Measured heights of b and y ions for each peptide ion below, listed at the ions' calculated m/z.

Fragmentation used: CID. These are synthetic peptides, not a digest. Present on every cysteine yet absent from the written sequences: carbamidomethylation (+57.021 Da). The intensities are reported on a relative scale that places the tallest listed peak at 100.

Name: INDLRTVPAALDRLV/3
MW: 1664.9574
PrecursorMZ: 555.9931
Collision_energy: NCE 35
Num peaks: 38
194.139 1 y3^2+
228.134 1 b2
231.170 1 y2
306.677 1 b5^2+
308.195 2 y5^2+
343.161 2 b3
343.713 2 y6^2+
357.201 1 b6^2+
379.232 1 y7^2+
387.271 1 y3
406.735 25 b7^2+
427.758 100 y8^2+
455.261 4 b8^2+
456.245 1 b4
477.293 4 y9^2+
490.780 6 b9^2+
502.298 14 y4
526.298 10 b10^2+
582.840 4 b11^2+
605.867 1 y11^2+
612.346 2 b5
615.382 15 y5
640.354 1 b12^2+
662.409 3 y12^2+
686.420 11 y6
713.394 2 b6
718.404 4 b13^2+
719.922 14 y13^2+
757.457 4 y7
774.946 22 b14^2+
776.944 6 y14^2+
812.462 40 b7
854.509 34 y8
909.515 1 b8
953.578 1 y9
980.552 2 b9
1051.589 2 b10
1054.625 1 y10

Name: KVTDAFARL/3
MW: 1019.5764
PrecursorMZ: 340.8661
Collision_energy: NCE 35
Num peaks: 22
132.102 4 y1
165.113 1 b3^2+
180.124 3 y3^2+
222.626 1 b4^2+
228.171 2 b2
253.658 67 y4^2+
258.145 14 b5^2+
288.203 7 y2
289.176 7 y5^2+
329.218 2 b3
331.679 47 b6^2+
359.240 100 y3
367.198 6 b7^2+
397.214 1 y7^2+
444.245 22 b4
445.248 12 b8^2+
506.309 30 y4
515.282 64 b5
577.346 1 y5
662.351 2 b6
733.388 1 b7
793.420 1 y7

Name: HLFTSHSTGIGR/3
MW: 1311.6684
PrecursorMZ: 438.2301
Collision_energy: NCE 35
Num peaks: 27
173.116 3 y3^2+
175.119 4 y1
199.613 4 b3^2+
232.140 4 y2
251.150 54 b2
252.150 9 y5^2+
295.666 1 y6^2+
345.224 5 y3
362.182 56 b6^2+
364.196 19 y7^2+
398.219 7 b3
402.246 28 y4
405.698 44 b7^2+
407.712 8 y8^2+
456.222 6 b8^2+
458.236 9 y9^2+
499.266 2 b4
503.294 44 y5
531.770 100 y10^2+
541.275 4 b10^2+
586.298 12 b5
588.312 47 y11^2+
590.326 71 y6
723.357 4 b6
727.385 3 y7
814.417 2 y8
915.464 1 y9

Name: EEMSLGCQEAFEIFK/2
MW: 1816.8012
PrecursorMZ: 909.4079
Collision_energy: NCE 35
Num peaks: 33
259.092 1 b2
294.181 6 y2
390.133 2 b3
407.265 6 y3
442.232 1 y7^2+
477.165 1 b4
506.261 1 y8^2+
536.308 13 y4
586.276 1 y9^2+
590.249 5 b5
614.787 1 y10^2+
647.271 1 b6
671.329 5 y11^2+
683.376 13 y5
714.845 8 y12^2+
754.413 14 y6
780.365 23 y13^2+
807.301 2 b7
883.456 12 y7
935.360 2 b8
1011.515 13 y8
1064.402 3 b9
1135.439 5 b10
1171.545 16 y9
1228.567 100 y10
1282.508 6 b11
1341.651 15 y11
1411.550 6 b12
1428.683 13 y12
1524.635 8 b13
1559.723 1 y13
1671.703 3 b14
1688.766 1 y14

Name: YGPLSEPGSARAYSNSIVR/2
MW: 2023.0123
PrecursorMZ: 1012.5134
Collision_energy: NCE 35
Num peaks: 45
318.145 1 b3
387.271 1 y3
431.229 1 b4
474.303 2 y4
518.261 1 b5
533.294 1 y9^2+
558.278 1 b11^2+
568.812 1 y10^2+
588.346 1 y5
612.328 1 y11^2+
647.304 2 b6
675.328 5 b13^2+
675.378 5 y6
689.365 100 y13^2+
744.356 2 b7
753.887 4 y14^2+
797.403 3 y15^2+
801.378 1 b8
819.381 1 b16^2+
838.442 6 y7
853.945 1 y16^2+
875.923 1 b17^2+
888.410 1 b9
902.471 3 y17^2+
909.479 11 y8
925.458 1 b18^2+
930.982 2 y18^2+
959.447 2 b10
1065.580 1 y9
1115.548 4 b11
1136.617 1 y10
1186.585 3 b12
1223.649 1 y11
1280.671 1 y12
1349.648 2 b13
1377.723 3 y13
1436.680 1 b14
1506.766 1 y14
1550.723 1 b15
1593.798 1 y15
1637.755 1 b16
1706.882 1 y16
1750.839 1 b17
1803.935 1 y17
1849.908 5 b18

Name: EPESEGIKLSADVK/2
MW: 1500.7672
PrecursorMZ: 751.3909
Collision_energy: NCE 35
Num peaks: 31
227.103 1 b2
246.181 54 y2
356.145 4 b3
361.208 5 y3
432.245 5 y4
437.274 1 y8^2+
443.177 1 b4
492.256 1 b9^2+
519.277 17 y5
530.306 2 y10^2+
571.290 1 b11^2+
572.220 4 b5
573.822 33 y11^2+
629.241 9 b6
632.361 22 y6
638.343 31 y12^2+
678.338 9 b13^2+
686.870 100 y13^2+
760.456 27 y7
870.420 5 b8
873.540 4 y8
930.562 32 y9
983.504 7 b9
1059.604 7 y10
1070.536 3 b10
1141.573 3 b11
1146.636 10 y11
1256.600 68 b12
1275.679 2 y12
1355.669 9 b13
1372.732 1 y13

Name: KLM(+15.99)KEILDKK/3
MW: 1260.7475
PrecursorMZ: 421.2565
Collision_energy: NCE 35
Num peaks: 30
121.597 1 b2^2+
138.108 1 y2^2+
147.113 10 y1
195.114 1 b3^2+
195.621 1 y3^2+
242.186 3 b2
252.163 2 y4^2+
259.162 2 b4^2+
275.208 49 y2
308.705 10 y5^2+
323.683 9 b5^2+
373.226 9 y6^2+
380.225 15 b6^2+
389.222 9 b3
390.235 13 y3
436.767 9 b7^2+
437.274 9 y7^2+
494.281 100 b8^2+
503.319 23 y4
510.792 6 y8^2+
517.317 14 b4
558.328 88 b9^2+
567.334 49 y9^2+
616.403 8 y5
646.359 4 b5
745.445 2 y6
759.443 2 b6
872.527 1 b7
873.540 1 y7
987.554 4 b8

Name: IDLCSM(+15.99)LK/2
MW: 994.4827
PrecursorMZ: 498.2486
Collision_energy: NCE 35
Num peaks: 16
147.113 2 y1
229.118 32 b2
260.197 5 y2
327.651 1 y5^2+
342.202 13 b3
384.193 46 y6^2+
407.232 3 y3
441.707 4 y7^2+
494.264 4 y4
502.233 1 b4
589.265 1 b5
654.295 49 y5
736.300 3 b6
767.379 100 y6
849.384 7 b7
882.406 27 y7

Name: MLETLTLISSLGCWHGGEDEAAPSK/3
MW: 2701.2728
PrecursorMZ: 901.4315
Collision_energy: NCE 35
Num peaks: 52
331.198 6 y3
359.174 1 y7^2+
374.174 3 b3
402.235 2 y4
452.206 1 y9^2+
473.272 1 y5
475.222 2 b4
480.717 1 y10^2+
549.247 3 y11^2+
588.306 5 b5
602.314 4 y6
642.286 4 y12^2+
689.354 4 b6
717.341 1 y7
722.302 34 y13^2+
750.812 57 y14^2+
802.438 7 b7
807.354 21 y15^2+
846.384 1 y8
850.870 47 y16^2+
871.934 3 b15^2+
894.386 14 y17^2+
900.445 1 b16^2+
903.405 1 y9
915.522 3 b8
950.928 76 y18^2+
960.427 6 y10
993.477 1 b18^2+
1002.554 7 b9
1007.470 33 y19^2+
1057.994 100 y20^2+
1089.586 2 b10
1097.486 6 y11
1114.536 16 y21^2+
1115.511 6 b20^2+
1151.030 2 b21^2+
1165.060 31 y22^2+
1186.548 10 b22^2+
1202.670 2 b11
1229.581 53 y23^2+
1235.075 1 b23^2+
1259.692 8 b12
1278.591 1 b24^2+
1283.565 1 y12
1286.123 6 y24^2+
1419.722 1 b13
1443.596 1 y13
1500.617 1 y14
1605.802 1 b14
1613.701 1 y15
1856.903 1 b17
1985.946 1 b18

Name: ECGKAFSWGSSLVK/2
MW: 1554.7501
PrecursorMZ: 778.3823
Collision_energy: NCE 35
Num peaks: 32
246.181 8 y2
290.081 5 b2
347.102 6 b3
359.265 7 y3
432.235 5 y8^2+
446.297 12 y4
475.197 6 b4
512.221 5 b9^2+
533.329 12 y5
541.287 4 y10^2+
546.234 15 b5
555.737 2 b10^2+
590.351 54 y6
599.253 7 b11^2+
605.335 18 y11^2+
633.846 38 y12^2+
655.795 10 b12^2+
693.302 22 b6
705.330 25 b13^2+
713.861 69 y13^2+
863.462 87 y8
966.414 11 b8
1010.531 89 y9
1023.435 5 b9
1081.568 100 y10
1110.467 9 b10
1197.499 4 b11
1209.663 6 y11
1266.684 18 y12
1310.583 8 b12
1409.652 16 b13
1426.715 8 y13